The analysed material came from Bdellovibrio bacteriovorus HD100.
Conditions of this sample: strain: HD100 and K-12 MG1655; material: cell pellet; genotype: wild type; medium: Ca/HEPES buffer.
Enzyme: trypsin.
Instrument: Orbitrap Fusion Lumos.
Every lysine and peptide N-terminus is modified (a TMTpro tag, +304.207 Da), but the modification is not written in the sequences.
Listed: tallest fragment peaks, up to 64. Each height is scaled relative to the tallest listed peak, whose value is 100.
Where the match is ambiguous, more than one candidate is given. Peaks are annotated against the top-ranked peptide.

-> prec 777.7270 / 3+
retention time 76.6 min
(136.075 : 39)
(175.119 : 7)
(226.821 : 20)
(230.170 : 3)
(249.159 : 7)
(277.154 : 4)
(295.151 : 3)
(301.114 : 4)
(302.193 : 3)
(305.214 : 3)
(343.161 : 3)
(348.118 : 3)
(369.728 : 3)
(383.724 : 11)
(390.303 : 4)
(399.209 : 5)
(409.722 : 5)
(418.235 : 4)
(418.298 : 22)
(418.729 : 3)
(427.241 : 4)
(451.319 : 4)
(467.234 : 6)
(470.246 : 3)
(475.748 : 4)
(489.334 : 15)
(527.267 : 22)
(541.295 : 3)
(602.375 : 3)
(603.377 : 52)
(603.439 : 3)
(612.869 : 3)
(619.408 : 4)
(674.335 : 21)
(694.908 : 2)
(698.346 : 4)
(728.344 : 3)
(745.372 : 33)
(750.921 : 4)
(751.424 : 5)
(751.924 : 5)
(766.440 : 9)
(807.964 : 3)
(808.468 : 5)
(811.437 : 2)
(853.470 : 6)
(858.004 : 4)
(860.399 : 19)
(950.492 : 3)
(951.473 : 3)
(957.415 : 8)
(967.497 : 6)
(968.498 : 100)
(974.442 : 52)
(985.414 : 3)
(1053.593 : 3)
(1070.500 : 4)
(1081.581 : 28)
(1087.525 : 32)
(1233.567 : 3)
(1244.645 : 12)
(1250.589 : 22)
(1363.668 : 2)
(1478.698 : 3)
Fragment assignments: 175.119 -> y_1+, 399.209 -> y_3+, 470.246 -> y_4+, 527.267 -> y_5+, 674.335 -> y_6+, 745.372 -> y_7+, 860.399 -> y_8+, 974.442 -> y_9+, 1087.525 -> y_10+, 1250.589 -> y_11+, 1363.668 -> y_12+, 1478.698 -> y_13+, 418.298 -> b_1+, 489.334 -> b_2+, 603.377 -> b_3+, 766.440 -> b_4+, 853.470 -> b_5+, 968.498 -> b_6+, 1081.581 -> b_7+, 1244.645 -> b_8+, 295.151 -> y_2-NH3+, 728.344 -> y_7-NH3+, 957.415 -> y_9-NH3+, 1070.500 -> y_10-NH3+, 1233.567 -> y_11-NH3+, 950.492 -> b_6-H2O+, 951.473 -> b_6-NH3+, 390.303 -> a_1+, 1053.593 -> a_7+, 249.159 -> int IY-CO, 277.154 -> int IY, 301.114 -> int NDA, 343.161 -> int IND, 136.075 -> imm Y, 305.214 -> intact tag
Call: IANYSDIYINDAFGASHR (0.99)
Bonds covered: 16 of 17; Protein match: Phosphoglycerate kinase (pgk, P62410); Precursor neutral mass: 2330.159 Da